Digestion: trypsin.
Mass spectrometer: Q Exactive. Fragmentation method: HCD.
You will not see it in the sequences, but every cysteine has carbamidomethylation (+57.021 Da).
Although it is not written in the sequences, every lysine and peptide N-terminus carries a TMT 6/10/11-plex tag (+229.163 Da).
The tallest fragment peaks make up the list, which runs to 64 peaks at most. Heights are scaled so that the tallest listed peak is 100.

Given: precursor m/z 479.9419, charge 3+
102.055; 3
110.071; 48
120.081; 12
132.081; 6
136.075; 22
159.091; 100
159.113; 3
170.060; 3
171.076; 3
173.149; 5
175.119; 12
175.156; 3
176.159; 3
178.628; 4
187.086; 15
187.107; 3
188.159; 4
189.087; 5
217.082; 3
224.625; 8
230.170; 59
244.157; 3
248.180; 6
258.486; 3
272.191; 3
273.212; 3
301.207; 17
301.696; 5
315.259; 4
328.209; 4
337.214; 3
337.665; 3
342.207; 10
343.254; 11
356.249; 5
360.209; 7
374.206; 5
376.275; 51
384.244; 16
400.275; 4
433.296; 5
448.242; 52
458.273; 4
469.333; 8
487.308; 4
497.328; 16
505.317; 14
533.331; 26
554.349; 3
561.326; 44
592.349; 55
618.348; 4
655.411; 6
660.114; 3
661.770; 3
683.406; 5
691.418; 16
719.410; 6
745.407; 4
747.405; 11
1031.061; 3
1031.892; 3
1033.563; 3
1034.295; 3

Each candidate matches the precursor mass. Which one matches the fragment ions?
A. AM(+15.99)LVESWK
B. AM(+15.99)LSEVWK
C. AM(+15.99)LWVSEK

C fits best.

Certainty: 0.99
Assigned peaks: imm(E) 102.055; imm(W) 159.091; int. VS-28 159.113; int. VS 187.107; int. SE-28 189.087; int. SE 217.082; intact tag 230.170; y2-18^2 244.157; a1 273.212; b1 301.207; y1 376.275; b2-64 384.244; b2 448.242; y2-18 487.308; b3-64 497.328; y2 505.317; a3 533.331; b3 561.326; y3 592.349; b4-64 683.406; y4 691.418; parent^2 719.410; b4 747.405